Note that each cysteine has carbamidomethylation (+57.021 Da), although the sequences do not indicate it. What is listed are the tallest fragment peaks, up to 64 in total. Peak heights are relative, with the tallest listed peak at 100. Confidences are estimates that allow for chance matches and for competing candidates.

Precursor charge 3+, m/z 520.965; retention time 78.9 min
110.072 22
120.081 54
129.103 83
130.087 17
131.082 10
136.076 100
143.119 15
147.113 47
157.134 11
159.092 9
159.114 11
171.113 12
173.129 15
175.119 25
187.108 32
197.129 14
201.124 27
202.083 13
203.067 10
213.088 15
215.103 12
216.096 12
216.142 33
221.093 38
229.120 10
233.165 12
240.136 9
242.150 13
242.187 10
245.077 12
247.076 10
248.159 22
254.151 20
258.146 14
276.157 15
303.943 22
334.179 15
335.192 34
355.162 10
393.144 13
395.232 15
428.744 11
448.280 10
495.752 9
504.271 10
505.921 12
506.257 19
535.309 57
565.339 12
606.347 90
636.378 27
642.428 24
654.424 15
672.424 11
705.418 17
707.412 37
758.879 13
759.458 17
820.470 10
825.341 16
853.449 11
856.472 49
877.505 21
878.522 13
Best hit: IKLEGLSDVASISTK
Match probability: 0.99
Competing matches: -
Modifications: none
Intensity explained: 35%
Backbone bonds with an ion: 9 of 14
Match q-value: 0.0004
Protein match: StAR-related lipid transfer protein 4 (Stard4, Q99JV5)
Taxon: Mus musculus
Measured neutral mass: 1559.873 Da
Stretches of unproven order: I1-K2, L3-L6, S7-D8
Ions assigned: 147.113 (y1) | 248.159 (y2) | 335.192 (y3) | 448.280 (y4) | 535.309 (y5) | 606.347 (y6) | 705.418 (y7) | 242.187 (b2) | 654.424 (b6) | 856.472 (b8) | 428.744 (b8++) | 129.103 (y1-H2O) | 130.087 (y1-NH3) | 159.092 (y3-H2O++) | 240.136 (internal-GLS-H2O) | 258.146 (internal-GLS)

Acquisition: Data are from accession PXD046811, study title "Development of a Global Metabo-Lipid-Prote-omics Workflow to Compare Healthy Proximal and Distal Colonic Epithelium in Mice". Species: Mus musculus. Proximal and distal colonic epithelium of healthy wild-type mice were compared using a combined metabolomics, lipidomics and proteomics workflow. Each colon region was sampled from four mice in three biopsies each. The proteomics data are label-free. Sample conditions: genotype: wild type; health: healthy. The digest was prepared with trypsin. These are HCD spectra acquired on Q Exactive HF-X.